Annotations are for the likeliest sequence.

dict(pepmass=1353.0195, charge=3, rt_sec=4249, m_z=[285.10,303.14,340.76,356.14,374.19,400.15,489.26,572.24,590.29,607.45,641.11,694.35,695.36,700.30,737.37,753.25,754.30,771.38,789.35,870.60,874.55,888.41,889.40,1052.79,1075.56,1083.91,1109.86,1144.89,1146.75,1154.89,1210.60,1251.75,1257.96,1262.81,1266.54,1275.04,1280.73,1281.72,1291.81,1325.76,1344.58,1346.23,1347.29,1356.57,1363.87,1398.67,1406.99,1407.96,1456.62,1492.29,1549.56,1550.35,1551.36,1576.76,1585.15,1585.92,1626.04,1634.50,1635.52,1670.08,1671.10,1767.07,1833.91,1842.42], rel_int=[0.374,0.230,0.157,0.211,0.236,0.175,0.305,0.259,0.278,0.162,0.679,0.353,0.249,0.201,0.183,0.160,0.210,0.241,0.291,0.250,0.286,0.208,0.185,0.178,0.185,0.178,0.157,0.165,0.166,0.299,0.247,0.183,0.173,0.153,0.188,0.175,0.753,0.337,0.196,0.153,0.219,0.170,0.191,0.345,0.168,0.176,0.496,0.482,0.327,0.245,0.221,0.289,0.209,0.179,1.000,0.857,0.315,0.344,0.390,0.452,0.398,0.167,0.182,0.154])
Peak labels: 737.37 y(7) | 874.55 y(8) | 1280.73 y(12) | 641.11 y(12)++ | 1767.07 y(16) | 1052.79 y(19)++ | 1154.89 y(21)++ | 1275.04 y(23)++ | 1356.57 y(24)++ | 1406.99 y(25)++ | 1456.62 y(26)++ | 1492.29 y(27)++ | 1585.15 y(29)++ | 1670.08 y(31)++ | 1842.42 y(34)++ | 303.14 b(4) | 374.19 b(5) | 489.26 b(6) | 590.29 b(7) | 789.35 b(9) | 888.41 b(10) | 1210.60 b(24)++ | 1262.81 y(12)-H2O | 1626.04 y(30)-H2O++ | 285.10 b(4)-H2O | 356.14 b(5)-H2O | 572.24 b(7)-H2O | 700.30 b(8)-H2O | 771.38 b(9)-H2O | 1347.29 precursor-H2O+++ | 1281.72 y(12) isotope
Sequence: SGSAADTQAVADAVTYQLGFHSIELN(deam)EPPLVHTAASLFK - 0.60; or SGSAADTQAVADAVTYQLGFHSIELNEPPLVHTAASLFK with an M+1 precursor - 0.15; or SGSAADTQAVADAVTYQ(deam)LGFHSIELNEPPLVHTAASLFK - 0.05
Observed mass: 4056.037 Da

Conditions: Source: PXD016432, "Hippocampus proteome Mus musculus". Origin (species): Mus musculus. The proteins had been digested by trypsin. Fragmentation by HCD; spectra measured on Orbitrap Fusion ETD. Fragment masses are of low resolution, good to about 0.5 m/z.